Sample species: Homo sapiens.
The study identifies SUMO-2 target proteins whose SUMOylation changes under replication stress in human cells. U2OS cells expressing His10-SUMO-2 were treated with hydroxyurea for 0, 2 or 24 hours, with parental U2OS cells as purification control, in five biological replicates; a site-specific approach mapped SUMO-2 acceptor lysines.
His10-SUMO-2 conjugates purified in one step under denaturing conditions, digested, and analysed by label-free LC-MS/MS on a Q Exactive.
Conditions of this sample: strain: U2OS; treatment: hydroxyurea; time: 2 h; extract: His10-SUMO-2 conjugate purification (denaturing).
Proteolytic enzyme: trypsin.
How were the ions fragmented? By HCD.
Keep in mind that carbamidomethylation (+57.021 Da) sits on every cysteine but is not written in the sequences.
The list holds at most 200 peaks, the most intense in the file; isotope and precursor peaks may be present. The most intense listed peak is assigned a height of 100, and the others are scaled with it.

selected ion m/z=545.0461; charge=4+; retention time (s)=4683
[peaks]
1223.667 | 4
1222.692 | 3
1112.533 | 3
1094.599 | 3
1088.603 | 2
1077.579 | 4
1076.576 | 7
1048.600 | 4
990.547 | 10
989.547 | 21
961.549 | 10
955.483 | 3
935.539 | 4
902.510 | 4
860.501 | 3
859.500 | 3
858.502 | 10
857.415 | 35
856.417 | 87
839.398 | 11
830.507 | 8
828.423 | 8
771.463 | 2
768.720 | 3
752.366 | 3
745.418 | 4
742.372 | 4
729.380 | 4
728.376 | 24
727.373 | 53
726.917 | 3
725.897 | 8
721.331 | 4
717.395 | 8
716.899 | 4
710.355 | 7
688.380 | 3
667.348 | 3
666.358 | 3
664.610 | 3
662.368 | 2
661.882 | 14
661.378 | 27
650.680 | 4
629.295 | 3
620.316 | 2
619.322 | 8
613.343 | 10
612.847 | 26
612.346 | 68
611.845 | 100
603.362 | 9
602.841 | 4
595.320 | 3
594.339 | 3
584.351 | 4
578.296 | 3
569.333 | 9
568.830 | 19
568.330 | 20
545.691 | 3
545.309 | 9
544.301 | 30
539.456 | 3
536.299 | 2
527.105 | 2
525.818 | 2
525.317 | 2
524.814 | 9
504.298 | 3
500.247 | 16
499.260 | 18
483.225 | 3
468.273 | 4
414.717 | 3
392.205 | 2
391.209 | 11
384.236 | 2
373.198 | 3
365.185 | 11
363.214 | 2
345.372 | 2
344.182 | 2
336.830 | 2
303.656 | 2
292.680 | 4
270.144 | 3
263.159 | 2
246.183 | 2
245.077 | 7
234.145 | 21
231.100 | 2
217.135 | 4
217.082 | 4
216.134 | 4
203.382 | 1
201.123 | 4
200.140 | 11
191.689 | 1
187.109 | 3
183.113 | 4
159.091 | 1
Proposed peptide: NLRDIDEVSSLLRTSIMSK [0.99]
Modified residues: none
Calculated mass: 2176.1522 Da
Precursor mass error: +1.4 ppm
Explained intensity: 74%
Bonds covered: 13 of 18
Protein match: T-complex protein 1 subunit theta (CCT8, P50990)
Location: 153-171
Taxon: Homo sapiens
Observed mass: 2176.155 Da
Annotation:
  183.113 int(SL-H2O)
  187.109 int(VS)
  200.140 a2
  201.123 int(SL)
  216.134 y2-H2O
  217.082 int(DE-CO)
  234.145 y2
  245.077 int(DE)
  365.185 y3
  384.236 b3
  468.273 y8²⁺
  499.260 b4
  500.247 int(RDID)
  524.814 y9²⁺
  525.317 y9²⁺+i
  525.818 y9²⁺+2i
  568.330 y10²⁺
  568.830 y10²⁺+i
  569.333 y10²⁺+2i
  594.339 b5-H2O
  595.320 b5-NH3
  602.841 y11-H2O²⁺
  611.845 y11²⁺
  612.346 y11²⁺+i
  612.847 y11²⁺+2i
  613.343 y11²⁺+3i
  650.680 y17³⁺
  661.378 y12²⁺
  661.882 y12²⁺+i
  666.358 y6
  688.380 y18³⁺
  710.355 b6-NH3
  716.899 y13-H2O²⁺
  717.395 y13-NH3²⁺
  725.897 y13²⁺
  727.373 b6
  728.376 b6+i
  729.380 b6+2i
  828.423 a7
  839.398 b7-NH3
  856.417 b7
  857.415 b7+i
  935.539 y8
  955.483 b8
  1048.600 y9
  1112.533 b10-NH3
  1222.692 y11